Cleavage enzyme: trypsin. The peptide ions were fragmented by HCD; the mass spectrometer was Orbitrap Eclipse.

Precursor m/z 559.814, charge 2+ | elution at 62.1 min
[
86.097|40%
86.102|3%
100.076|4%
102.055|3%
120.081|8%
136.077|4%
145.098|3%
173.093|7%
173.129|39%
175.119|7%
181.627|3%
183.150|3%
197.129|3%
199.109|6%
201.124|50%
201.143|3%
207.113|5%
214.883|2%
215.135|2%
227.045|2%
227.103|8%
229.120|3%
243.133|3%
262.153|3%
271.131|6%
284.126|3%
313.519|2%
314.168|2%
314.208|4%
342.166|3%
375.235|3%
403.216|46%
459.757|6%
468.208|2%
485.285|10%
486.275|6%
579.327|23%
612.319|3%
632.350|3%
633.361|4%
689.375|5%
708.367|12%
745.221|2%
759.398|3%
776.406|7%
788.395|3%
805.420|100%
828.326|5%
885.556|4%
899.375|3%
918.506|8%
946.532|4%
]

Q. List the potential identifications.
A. SLLPEGFLSR
Estimated probability: 99%

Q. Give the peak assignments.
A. 86.10 [imm(L/I)] | 102.06 [imm(E)] | 120.08 [imm(F)] | 173.13 [a2] | 175.12 [y1] | 199.11 [int PE-28] | 201.12 [b2] | 227.10 [int PE] | 262.15 [y2] | 284.13 [int PEG] | 314.21 [b3] | 375.24 [y3] | 403.22 [y7(2+)] | 459.76 [y8(2+)] | 579.33 [y5] | 708.37 [y6] | 788.40 [y7-17] | 805.42 [y7] | 918.51 [y8]

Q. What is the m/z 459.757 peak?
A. mz=459.757; ion=y8(2+); description=the last 8 residues (LPEGFLSR), charge 2+